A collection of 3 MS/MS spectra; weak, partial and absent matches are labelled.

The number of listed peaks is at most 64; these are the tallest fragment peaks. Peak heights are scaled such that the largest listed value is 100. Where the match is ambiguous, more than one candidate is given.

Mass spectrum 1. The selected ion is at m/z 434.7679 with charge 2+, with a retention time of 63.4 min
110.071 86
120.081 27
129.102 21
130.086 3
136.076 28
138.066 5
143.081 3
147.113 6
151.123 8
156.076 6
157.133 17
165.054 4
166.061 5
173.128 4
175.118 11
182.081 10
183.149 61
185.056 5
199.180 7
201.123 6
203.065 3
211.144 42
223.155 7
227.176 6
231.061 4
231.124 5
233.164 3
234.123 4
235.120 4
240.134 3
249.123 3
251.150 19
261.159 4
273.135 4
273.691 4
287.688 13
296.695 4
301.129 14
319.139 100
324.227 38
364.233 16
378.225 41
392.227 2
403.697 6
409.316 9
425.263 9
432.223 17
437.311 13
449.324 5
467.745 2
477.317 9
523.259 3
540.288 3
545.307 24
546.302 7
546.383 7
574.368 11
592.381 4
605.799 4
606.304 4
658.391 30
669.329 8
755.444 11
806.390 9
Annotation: 183.149 (a2), 211.144 (b2), 378.225 (y6²⁺), 324.227 (b3), 658.391 (y5), 545.307 (y4), 755.444 (y6), 175.118 (y1)
Peptide call: LPLQEIR (leaning)
Observed mass: 867.521 Da

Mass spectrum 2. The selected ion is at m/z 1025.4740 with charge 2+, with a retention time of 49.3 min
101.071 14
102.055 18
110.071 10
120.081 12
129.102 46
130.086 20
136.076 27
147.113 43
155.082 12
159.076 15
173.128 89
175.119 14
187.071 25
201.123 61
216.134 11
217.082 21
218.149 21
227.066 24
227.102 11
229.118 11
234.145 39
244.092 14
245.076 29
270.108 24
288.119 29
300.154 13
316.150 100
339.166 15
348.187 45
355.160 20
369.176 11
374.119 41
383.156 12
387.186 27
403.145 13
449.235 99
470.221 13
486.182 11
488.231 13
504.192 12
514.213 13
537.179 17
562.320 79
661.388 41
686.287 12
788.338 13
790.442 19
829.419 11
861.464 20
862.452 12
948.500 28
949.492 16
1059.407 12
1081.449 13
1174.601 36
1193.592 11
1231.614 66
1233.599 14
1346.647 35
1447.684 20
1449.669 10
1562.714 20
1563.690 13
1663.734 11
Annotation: 316.150 (b3), 449.235 (y4), 173.128 (a2), 562.320 (y5), 1231.614 (y12), 201.123 (b2), 129.102 (y1-H2O), 348.187 (y3), 147.113 (y1), 661.388 (y6), 234.145 (y2), 1174.601 (y11), 1346.647 (y13), 288.119 (DAT internal), 948.500 (y9), 387.186 (b4), 187.071 (DA internal), 270.108 (DGP internal), 217.082 (TD internal), 861.464 (y8), 130.086 (y1-NH3), 1447.684 (y14), 1562.714 (y15), 102.055 (imm E), 159.076 (SA internal), 514.213 (PESAE internal), 300.154 (LDA internal), 488.231 (b5), 403.145 (DATD internal), 470.221 (b5-H2O), 155.082 (GP internal), 227.102 (PE internal), 229.118 (LD internal), 369.176 (b4-H2O), 216.134 (y2-H2O)
Peptide call: SLDATDTDGPESAEVLTNSK (confident)
Protein: LD45758p (MICAL-like, Q9VU34) | Organism: Drosophila melanogaster | Observed mass: 2048.933 Da

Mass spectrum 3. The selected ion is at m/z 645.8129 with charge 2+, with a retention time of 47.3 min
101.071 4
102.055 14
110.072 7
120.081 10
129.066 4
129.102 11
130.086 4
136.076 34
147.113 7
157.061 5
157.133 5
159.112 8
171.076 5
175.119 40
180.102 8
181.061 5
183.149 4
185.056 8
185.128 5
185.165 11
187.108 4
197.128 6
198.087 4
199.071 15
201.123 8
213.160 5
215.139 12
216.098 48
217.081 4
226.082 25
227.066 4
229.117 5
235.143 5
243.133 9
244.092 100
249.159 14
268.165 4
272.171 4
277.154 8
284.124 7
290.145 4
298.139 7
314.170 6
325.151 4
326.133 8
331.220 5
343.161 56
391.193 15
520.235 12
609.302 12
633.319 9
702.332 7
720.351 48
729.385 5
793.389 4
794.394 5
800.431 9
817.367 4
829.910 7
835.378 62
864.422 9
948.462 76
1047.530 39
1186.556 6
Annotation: 244.092 (b2), 948.462 (y8), 835.378 (y7), 343.161 (b3), 216.098 (a2), 720.351 (y6), 175.119 (y1), 1047.530 (y9), 226.082 (b2-H2O), 199.071 (TD-H2O internal), 391.193 (y3), 102.055 (imm E), 215.139 (LE-CO internal), 520.235 (y4), 185.165 (VI-CO internal), 243.133 (LE internal), 633.319 (y5), 326.133 (b3-NH3), 201.123 (SL internal), 229.117 (EV internal), 213.160 (VI internal), 227.066 (b2-NH3), 325.151 (b3-H2O), 817.367 (y7-H2O), 217.081 (TD internal), 290.145 (y2)
Peptide call: NEVIDSLETDR (confident)
Protein: LD45758p (MICAL-like, Q9VU34) | Organism: Drosophila melanogaster | Observed mass: 1289.611 Da

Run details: Organism(s): Drosophila melanogaster. Peptides were generated by digestion with trypsin. Recorded with HCD fragmentation (instrument: Q Exactive).